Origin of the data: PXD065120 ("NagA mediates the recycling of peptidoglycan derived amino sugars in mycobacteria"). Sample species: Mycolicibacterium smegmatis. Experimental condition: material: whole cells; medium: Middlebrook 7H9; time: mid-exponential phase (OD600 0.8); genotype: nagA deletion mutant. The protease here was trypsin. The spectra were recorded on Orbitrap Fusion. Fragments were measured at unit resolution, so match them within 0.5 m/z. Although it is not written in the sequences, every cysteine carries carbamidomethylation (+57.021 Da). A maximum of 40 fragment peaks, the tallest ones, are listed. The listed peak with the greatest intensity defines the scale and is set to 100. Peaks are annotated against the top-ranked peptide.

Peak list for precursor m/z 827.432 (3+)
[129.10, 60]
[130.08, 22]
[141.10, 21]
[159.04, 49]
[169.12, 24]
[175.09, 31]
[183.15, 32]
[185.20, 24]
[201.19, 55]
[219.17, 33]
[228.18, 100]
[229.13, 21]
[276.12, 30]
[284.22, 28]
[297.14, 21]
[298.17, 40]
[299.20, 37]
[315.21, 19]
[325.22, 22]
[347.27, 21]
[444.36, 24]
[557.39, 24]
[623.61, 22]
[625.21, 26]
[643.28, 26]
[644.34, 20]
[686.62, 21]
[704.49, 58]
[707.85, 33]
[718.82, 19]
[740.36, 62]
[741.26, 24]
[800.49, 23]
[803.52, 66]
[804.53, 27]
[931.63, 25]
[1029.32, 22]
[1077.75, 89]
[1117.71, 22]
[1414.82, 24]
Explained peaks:
- b3, 228.18
- y19++, 1077.75
- y7, 803.52
- b2, 129.10
- y6, 704.49
- imm. W, 159.04
- y12++, 707.85
- y1, 175.09
- y7 isotope, 804.53
- y8, 931.63
- y4, 444.36
- y12, 1414.82
- y5, 557.39
- y9, 1117.71
- y18++, 1029.32
- y18+++, 686.62
- y19+++, 718.82
Best match: AGVVPPAEDDDPAEWKVFLGVLR
How sure: 99%
Not ruled out: none in contention
PTMs: none
Elemental formula: C114H174N28O34
Monoisotopic mass: 2479.2747 Da
Intensity explained: 52%
Backbone bonds with an ion: 12 of 22
Protein: Adenosylhomocysteinase (ahcY, A4ZHR8)
Residues: 164-186
Stretches of unproven order: A1-G2, P6-D11, P12-E14, G20-L22